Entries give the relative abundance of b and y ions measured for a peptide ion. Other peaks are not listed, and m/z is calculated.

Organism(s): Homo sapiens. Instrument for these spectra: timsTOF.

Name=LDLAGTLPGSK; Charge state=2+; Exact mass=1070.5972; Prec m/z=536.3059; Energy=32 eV
| m/z | intensidad | asignación |
| ----- | ----- | ----- |
| 229.118 | 75 | b2 |
| 234.145 | 35 | y2 |
| 291.166 | 55 | y3 |
| 342.202 | 30 | b3 |
| 388.219 | 100 | y4 |
| 501.303 | 28 | y5 |
| 571.309 | 24 | b6 |
| 659.372 | 91 | y7 |
| 730.409 | 35 | y8 |
| 843.493 | 43 | y9 |
| 958.520 | 40 | y10 |

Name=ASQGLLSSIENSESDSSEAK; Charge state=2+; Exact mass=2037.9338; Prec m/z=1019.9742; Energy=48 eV
| m/z | intensidad | asignación |
| ----- | ----- | ----- |
| 344.156 | 39 | b4 |
| 457.241 | 100 | b5 |
| 570.325 | 35 | b6 |
| 657.357 | 49 | b7 |
| 852.358 | 63 | y8 |
| 1182.476 | 22 | y11 |

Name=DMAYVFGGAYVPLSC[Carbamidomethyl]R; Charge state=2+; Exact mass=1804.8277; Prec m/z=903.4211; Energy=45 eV
| m/z | intensidad | asignación |
| ----- | ----- | ----- |
| 247.075 | 78 | b2 |
| 318.112 | 42 | b3 |
| 481.175 | 100 | b4 |
| 580.244 | 95 | b5 |
| 632.318 | 46 | y5 |
| 727.312 | 71 | b6 |
| 731.387 | 66 | y6 |
| 784.333 | 86 | b7 |
| 894.450 | 51 | y7 |
| 965.487 | 19 | y8 |
| 1022.509 | 19 | y9 |
| 1075.455 | 29 | b10 |
| 1079.530 | 56 | y10 |
| 1226.599 | 49 | y11 |
| 1325.667 | 89 | y12 |

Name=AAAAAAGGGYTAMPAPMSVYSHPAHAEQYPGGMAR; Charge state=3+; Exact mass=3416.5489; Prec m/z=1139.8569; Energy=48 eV
| m/z | intensidad | asignación |
| ----- | ----- | ----- |
| 285.156 | 41 | b4 |
| 356.193 | 41 | b5 |
| 427.230 | 64 | b6 |
| 484.251 | 44 | b7 |
| 541.273 | 26 | b8 |
| 761.354 | 47 | y14^2 |
| 761.358 | 67 | b10 |
| 862.405 | 9 | b11 |
| 933.443 | 100 | b12 |
| 1044.973 | 61 | y19^2 |
| 1064.483 | 15 | b13 |
| 1177.544 | 44 | y22^2 |
| 1216.553 | 42 | y11 |
| 1329.107 | 19 | y25^2 |
| 1329.626 | 30 | b16 |
| 1410.638 | 36 | y26^2 |
| 1531.689 | 79 | y30^2 |

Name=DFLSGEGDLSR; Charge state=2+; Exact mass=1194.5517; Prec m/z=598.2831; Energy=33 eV
| m/z | intensidad | asignación |
| ----- | ----- | ----- |
| 263.103 | 100 | b2 |
| 375.235 | 28 | y3 |
| 376.187 | 40 | b3 |
| 463.219 | 32 | b4 |
| 490.262 | 41 | y4 |
| 547.283 | 39 | y5 |
| 676.326 | 29 | y6 |
| 733.348 | 68 | y7 |
| 820.380 | 54 | y8 |
| 933.464 | 39 | y9 |
| 934.415 | 43 | b9 |

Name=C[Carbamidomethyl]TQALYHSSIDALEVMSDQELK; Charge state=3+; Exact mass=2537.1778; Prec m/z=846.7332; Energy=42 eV
| m/z | intensidad | asignación |
| ----- | ----- | ----- |
| 260.197 | 14 | y2 |
| 390.144 | 49 | b3 |
| 425.702 | 41 | y7^2 |
| 437.697 | 57 | b7^2 |
| 461.181 | 26 | b4 |
| 475.237 | 52 | y8^2 |
| 517.298 | 38 | y4 |
| 524.729 | 68 | b9^2 |
| 574.265 | 63 | b5 |
| 632.325 | 18 | y5 |
| 638.785 | 100 | b11^2 |
| 674.304 | 53 | b12^2 |
| 719.357 | 72 | y6 |
| 730.846 | 18 | b13^2 |
| 737.329 | 45 | b6 |
| 795.367 | 45 | b14^2 |
| 850.398 | 41 | y7 |
| 949.466 | 36 | y8 |
| 961.420 | 28 | b8 |
| 1048.452 | 38 | b9 |
| 1078.509 | 24 | y9 |
| 1161.536 | 18 | b10 |
| 1191.593 | 32 | y10 |
| 1262.630 | 11 | y11 |
| 1347.600 | 37 | b12 |
| 1377.657 | 12 | y12 |
| 1460.684 | 29 | b13 |

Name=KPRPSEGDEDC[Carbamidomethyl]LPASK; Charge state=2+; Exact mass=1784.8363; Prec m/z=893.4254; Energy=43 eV
| m/z | intensidad | asignación |
| ----- | ----- | ----- |
| 402.235 | 100 | y4 |
| 695.383 | 31 | b6 |
| 867.432 | 30 | b8 |
| 919.419 | 60 | y8 |
| 996.474 | 43 | b9 |
| 1091.467 | 17 | y10 |
| 1111.501 | 18 | b10 |

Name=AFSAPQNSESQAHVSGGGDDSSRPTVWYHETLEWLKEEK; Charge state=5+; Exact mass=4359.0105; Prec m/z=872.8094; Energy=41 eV
| m/z | intensidad | asignación |
| ----- | ----- | ----- |
| 306.145 | 17 | b3 |
| 377.182 | 27 | b4 |
| 405.198 | 100 | y3 |
| 474.235 | 67 | b5 |
| 533.293 | 35 | y4 |
| 716.336 | 9 | b7 |
| 721.370 | 64 | y11^2 |
| 832.456 | 19 | y6 |
| 961.499 | 52 | y7 |
| 1175.631 | 86 | y9 |
| 1267.122 | 37 | y20^2 |
| 1304.673 | 38 | y10 |